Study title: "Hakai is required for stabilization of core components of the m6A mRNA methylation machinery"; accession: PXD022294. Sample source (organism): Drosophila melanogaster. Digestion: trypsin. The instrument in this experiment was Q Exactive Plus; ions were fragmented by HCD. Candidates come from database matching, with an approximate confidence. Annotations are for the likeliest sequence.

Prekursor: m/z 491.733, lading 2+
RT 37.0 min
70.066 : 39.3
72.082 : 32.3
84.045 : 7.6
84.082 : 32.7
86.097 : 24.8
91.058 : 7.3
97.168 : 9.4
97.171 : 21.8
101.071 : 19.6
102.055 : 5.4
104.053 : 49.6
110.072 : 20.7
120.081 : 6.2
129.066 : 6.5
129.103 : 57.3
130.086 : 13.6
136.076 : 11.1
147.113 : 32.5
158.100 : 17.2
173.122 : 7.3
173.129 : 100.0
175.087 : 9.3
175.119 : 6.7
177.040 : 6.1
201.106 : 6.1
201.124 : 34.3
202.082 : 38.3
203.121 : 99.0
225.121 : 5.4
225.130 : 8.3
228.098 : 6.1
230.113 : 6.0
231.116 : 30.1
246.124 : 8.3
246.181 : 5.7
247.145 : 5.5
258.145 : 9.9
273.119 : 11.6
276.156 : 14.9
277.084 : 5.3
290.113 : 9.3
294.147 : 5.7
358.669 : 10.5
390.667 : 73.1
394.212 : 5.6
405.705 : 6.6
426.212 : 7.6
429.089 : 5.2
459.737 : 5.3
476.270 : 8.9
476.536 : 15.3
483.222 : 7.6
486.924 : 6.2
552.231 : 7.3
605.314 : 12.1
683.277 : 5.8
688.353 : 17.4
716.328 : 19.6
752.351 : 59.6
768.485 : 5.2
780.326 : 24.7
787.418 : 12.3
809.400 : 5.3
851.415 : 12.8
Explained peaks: 72.08 Imm-V | 84.05 Imm-E-H2O | 84.08 Imm-K-NH3 | 102.06 Imm-E | 104.05 Imm-M | 129.10 y(1)-H2O | 130.09 y(1)-NH3 | 147.11 y(1) | 203.12 a(2) | 231.12 b(2) | 258.15 y(2)-H2O | 276.16 y(2) | 394.21 y(7)-CH4SO++ | 426.21 y(7)++ | 459.74 precursor-CH4SO++ | 476.27 y(4) | 483.22 precursor-NH3++ | 605.31 y(5) | 688.35 y(6)-CH4SO | 752.35 y(6) | 787.42 y(7)-CH4SO | 851.42 y(7)
Best hit: MVM[+15.9949]ETVEK
Probability: 99%
Calculated monoisotopic mass: 981.4511 Da
Explained intensity: 45%
Bond coverage: 6 of 7
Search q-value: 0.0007
Residues whose order the peaks leave open: T5-V6